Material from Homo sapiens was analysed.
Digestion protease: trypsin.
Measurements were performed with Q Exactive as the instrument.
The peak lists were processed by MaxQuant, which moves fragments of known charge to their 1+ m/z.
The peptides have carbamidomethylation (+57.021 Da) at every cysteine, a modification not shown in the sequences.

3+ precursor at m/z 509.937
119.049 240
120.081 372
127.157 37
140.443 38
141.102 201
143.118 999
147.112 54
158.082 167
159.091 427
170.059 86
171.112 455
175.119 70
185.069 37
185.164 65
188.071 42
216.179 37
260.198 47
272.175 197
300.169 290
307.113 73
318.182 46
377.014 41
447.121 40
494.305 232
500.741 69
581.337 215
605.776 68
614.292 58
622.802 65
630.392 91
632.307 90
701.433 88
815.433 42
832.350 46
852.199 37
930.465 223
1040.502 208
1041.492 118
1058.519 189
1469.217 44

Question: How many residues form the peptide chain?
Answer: Length: 13 residues.

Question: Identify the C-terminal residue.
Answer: Residue: lysine (K).

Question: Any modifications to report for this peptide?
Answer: No, none.

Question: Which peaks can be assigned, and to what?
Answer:
- 147.112: y_1
- 260.198: y_2
- 494.305: y_4
- 581.337: y_5
- 815.433: y_7
- 930.465: y_8
- 1058.519: y_9
- 622.802: y_10^2
- 171.112: b_2
- 1040.502: y_9-H2O
- 1041.492: y_9-NH3
- 614.292: y_10-NH3^2
- 143.118: a_2
- 272.175: internal LW-CO
- 300.169: internal LW
- 120.081: Imm-F
- 159.091: Imm-W

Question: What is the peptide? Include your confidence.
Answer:
1. AVLWQDSFSPHLK (confidence 99%)

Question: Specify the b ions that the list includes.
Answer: b2.

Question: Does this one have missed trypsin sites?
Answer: None.

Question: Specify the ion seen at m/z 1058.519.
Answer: The peak at m/z 1058.519 is assigned to y_9, which represents the last 9 residues (QDSFSPHLK), charge 1+.

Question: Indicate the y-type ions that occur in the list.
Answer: y1, y2, y4, y5, y7, y8, y9 and y10.